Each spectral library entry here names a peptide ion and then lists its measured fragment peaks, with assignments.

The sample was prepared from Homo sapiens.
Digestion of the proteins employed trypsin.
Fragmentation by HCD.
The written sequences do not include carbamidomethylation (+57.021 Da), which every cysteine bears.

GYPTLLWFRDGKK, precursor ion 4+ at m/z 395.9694
110.921; 0.02
119.049; 0.03
120.081; 0.08 "immonium F"
126.091; 0.02
129.102; 0.29 "y_1-H2O+"
130.065; 0.02
130.086; 0.15 "y_1-NH3+"
136.076; 1.00 "immonium Y"
141.102; 0.02
147.112; 0.13 "y_1+"
159.091; 0.17 "immonium W"
166.618; 0.05 "y_3++"
170.061; 0.02
171.113; 0.17 "int PT-CO"
181.097; 0.14 "int PT-H2O"
186.124; 0.03 "int GK"
187.087; 0.02
187.144; 0.22 "int TL-CO"
193.097; 0.94 "a_2+"
197.128; 0.02 "int TL-H2O"
199.108; 0.14 "int PT"
199.180; 0.12 "int LL-CO"
215.139; 0.13 "int TL"
219.149; 0.03
221.092; 0.06 "b_2+"
227.176; 0.02 "int LL"
283.140; 0.02
294.182; 0.11 "int PTL-H2O"
312.192; 0.07 "int PTL"
328.223; 0.02 "int TLL"
332.229; 0.07 "y_3+"
375.716; 0.05 "y_6++"
447.255; 0.02 "y_4+"
454.265; 0.02 "y_11+++"
457.253; 0.02 "int RDGK"
459.750; 0.02 "y_7-H2O++"
468.756; 0.08 "y_7++"
516.293; 0.02 "y_8-H2O++"
525.299; 0.08 "y_8++"
546.326; 0.05
564.347; 0.08
581.836; 0.05 "y_9++"
603.354; 0.02 "y_5+"
604.314; 0.10
605.298; 0.07
632.367; 0.03 "y_10++"
633.362; 0.03
718.365; 0.03
732.413; 0.06 "y_6-H2O+"
750.422; 0.09 "y_6+"
790.400; 0.13
808.411; 0.07
903.479; 0.10
906.004; 0.02
918.502; 0.02 "y_7-H2O+"
919.498; 0.02 "y_7-H2O+ iso1"
921.496; 0.03
936.501; 0.13 "y_7+"
1016.562; 0.07
1049.589; 0.03 "y_8+"
1117.602; 0.05
1444.784; 0.02
1459.279; 0.02
1538.915; 0.02
Certainty: near certain

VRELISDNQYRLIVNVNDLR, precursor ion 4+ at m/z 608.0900
173.129; 0.05 "int IS-CO"
175.119; 0.05 "y_1+"
186.124; 0.05 "int VN-CO"
201.123; 0.05 "int IS"
214.119; 0.08 "int VN"
288.203; 0.34 "y_2+"
292.201; 0.04
308.675; 0.07 "y_5++"
365.696; 0.04 "y_6++"
403.231; 0.15 "y_3+"
458.909; 0.09 "b_11+++"
490.930; 0.05
496.605; 0.04 "b_12+++"
498.305; 0.18 "b_4+"
500.247; 0.04 "y_4-NH3+"
517.274; 0.72 "y_4+"
526.275; 0.08
528.277; 0.07 "b_9++"
534.298; 0.04 "b_13+++"
599.315; 0.06 "y_5-NH3+"
603.834; 0.09 "precursor-NH3++++"
604.085; 0.07 "precursor-NH3++++ iso1"
611.386; 0.19 "b_5+"
616.341; 0.28 "y_5+"
626.328; 0.05
638.358; 0.05 "b_16+++"
653.277; 0.05
675.374; 0.05
679.374; 0.08
679.866; 0.04
687.876; 0.29
698.415; 0.04 "b_6+"
713.355; 0.11 "y_6-NH3+"
724.909; 0.05
725.412; 0.05
730.385; 0.56 "y_6+"
730.900; 0.04
735.895; 0.11 "b_12-NH3++"
736.387; 0.09
741.354; 0.13
743.909; 0.04
744.403; 0.65 "b_12++"
751.922; 0.06 "y_12++"
786.954; 0.09
788.907; 0.06
791.938; 0.05 "b_13-H2O++"
792.432; 0.18 "b_13-NH3++"
800.433; 0.04 "y_13-NH3++"
800.945; 1.00 "b_13++"
808.944; 0.09 "y_13++"
811.889; 0.06
812.422; 0.10 "y_7-NH3+"
813.441; 0.14 "b_7+"
829.452; 0.16 "y_7+"
841.964; 0.08 "b_14-NH3++"
850.479; 0.52 "b_14++"
855.404; 0.07
858.460; 0.05
866.462; 0.06 "y_14++"
898.990; 0.11 "b_15-NH3++"
901.467; 0.08 "y_15-NH3++"
907.501; 0.82 "b_15++"
909.975; 0.12 "y_15++"
957.034; 0.06 "b_16++"
Certainty: near certain